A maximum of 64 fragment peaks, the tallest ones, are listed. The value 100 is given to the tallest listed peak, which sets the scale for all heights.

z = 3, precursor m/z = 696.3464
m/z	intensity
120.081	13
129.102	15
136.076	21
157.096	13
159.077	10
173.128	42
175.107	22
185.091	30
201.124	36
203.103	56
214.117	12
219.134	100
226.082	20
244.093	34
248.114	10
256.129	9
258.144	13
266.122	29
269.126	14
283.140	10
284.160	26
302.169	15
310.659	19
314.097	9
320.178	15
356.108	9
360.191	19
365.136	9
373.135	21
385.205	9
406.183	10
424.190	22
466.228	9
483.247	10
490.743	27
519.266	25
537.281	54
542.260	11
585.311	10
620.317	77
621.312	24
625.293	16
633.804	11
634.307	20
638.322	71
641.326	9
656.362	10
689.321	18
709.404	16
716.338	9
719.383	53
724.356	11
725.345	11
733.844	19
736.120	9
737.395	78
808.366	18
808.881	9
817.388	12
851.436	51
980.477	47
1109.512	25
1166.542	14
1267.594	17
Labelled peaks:
m/z 159.077: internal-GT
m/z 175.107: internal-TT-CO
m/z 185.091: internal-TT-H2O
m/z 201.124: y2-H2O
m/z 203.103: internal-TT
m/z 214.117: internal-VN
m/z 219.134: y2
m/z 226.082: internal-NE-H2O
m/z 244.093: internal-NE
m/z 248.114: b2-H2O
m/z 266.122: b2
m/z 302.169: y3-H2O
m/z 310.659: b6-H2O²⁺
m/z 320.178: y3
m/z 360.191: b7-H2O²⁺
m/z 373.135: internal-NEE
m/z 406.183: b4-H2O
m/z 424.190: b4
m/z 490.743: b9²⁺
m/z 519.266: b5-H2O
m/z 537.281: b5
m/z 620.317: b6-H2O
m/z 625.293: b12-H2O²⁺
m/z 634.307: b12²⁺
m/z 638.322: b6
m/z 689.321: b13-H2O²⁺
m/z 719.383: b7-H2O
m/z 725.345: b14-NH3²⁺
m/z 733.844: b14²⁺
m/z 737.395: b7
m/z 851.436: b8
m/z 980.477: b9
m/z 1109.512: b10
m/z 1166.542: b11
m/z 1267.594: b12
Candidate: HQGTITVNEEGTQATTVTTV
Est. probability: 99%
Monoisotopic mass: 2086.0178 Da | Error: -0.2 ppm | Explained intensity: 74% | Protein match: Heparin cofactor 2 (SERPIND1, P05546) | Protein positions: 439-458 | Termini: one end was not made by the enzyme | Order not shown by the fragments: H1-Q2, G3-T4, Q13-A14, T15-V17, T19-V20

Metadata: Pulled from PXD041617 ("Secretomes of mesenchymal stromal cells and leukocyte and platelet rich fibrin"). The sample was sourced from Homo sapiens. The sample: material: L-PRF conditioned medium; extract: conditioned medium, 3 kDa ultrafiltration. The proteins had been digested by trypsin. MS2 spectra: HCD, acquired on LTQ Orbitrap Elite.